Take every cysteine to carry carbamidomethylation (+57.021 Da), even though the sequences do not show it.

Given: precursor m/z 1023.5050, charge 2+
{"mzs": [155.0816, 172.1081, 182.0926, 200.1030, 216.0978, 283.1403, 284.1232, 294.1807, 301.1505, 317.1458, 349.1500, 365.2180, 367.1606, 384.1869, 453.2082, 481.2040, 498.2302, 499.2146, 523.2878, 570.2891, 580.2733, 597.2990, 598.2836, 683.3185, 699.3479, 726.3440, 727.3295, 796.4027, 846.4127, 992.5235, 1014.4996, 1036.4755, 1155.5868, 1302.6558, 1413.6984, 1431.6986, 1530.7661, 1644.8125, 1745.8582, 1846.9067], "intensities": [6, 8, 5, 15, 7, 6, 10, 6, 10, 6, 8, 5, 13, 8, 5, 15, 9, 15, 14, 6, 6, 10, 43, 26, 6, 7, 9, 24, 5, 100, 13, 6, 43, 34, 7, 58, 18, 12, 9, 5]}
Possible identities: {"QATTNVEFYPVLCGTAFK": "firm, 99%"}
Mods: only the fixed ones
Molecular formula: C93H140N22O28S
Monoisotopic mass: 2044.9928 Da
Precursor mass error: +1.3 ppm
Intensity explained: 89%
Bond coverage: 13 of 17
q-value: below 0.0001
Protein: Elongation factor G (fusA, P68790)
Observed mass: 2044.995 Da
Ion assignments: 172.1081 a2 | 182.0926 b2-H2O | 200.1030 b2 | 216.0978 int. TN | 283.1403 b3-H2O | 284.1232 b3-NH3 | 294.1807 y2 | 301.1505 b3 | 317.1458 int. TTN | 365.2180 y3 | 384.1869 b4-H2O | 498.2302 b5-H2O | 499.2146 b5-NH3 | 523.2878 y5 | 597.2990 b6-H2O | 598.2836 b6-NH3 | 683.3185 y6 | 726.3440 b7-H2O | 727.3295 b7-NH3 | 796.4027 y7 | 992.5235 y9 | 1014.4996 precursor-H2O^2 | 1036.4755 b9-H2O | 1155.5868 y10 | 1302.6558 y11 | 1413.6984 y12-H2O | 1431.6986 y12 | 1530.7661 y13 | 1644.8125 y14 | 1745.8582 y15 | 1846.9067 y16

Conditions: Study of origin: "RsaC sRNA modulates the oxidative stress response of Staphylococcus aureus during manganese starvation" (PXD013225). The sample originates from Staphylococcus aureus. Sample details: material: cytoplasmic proteins; method: label-free nanoLC-MS/MS. The proteins were cleaved with trypsin.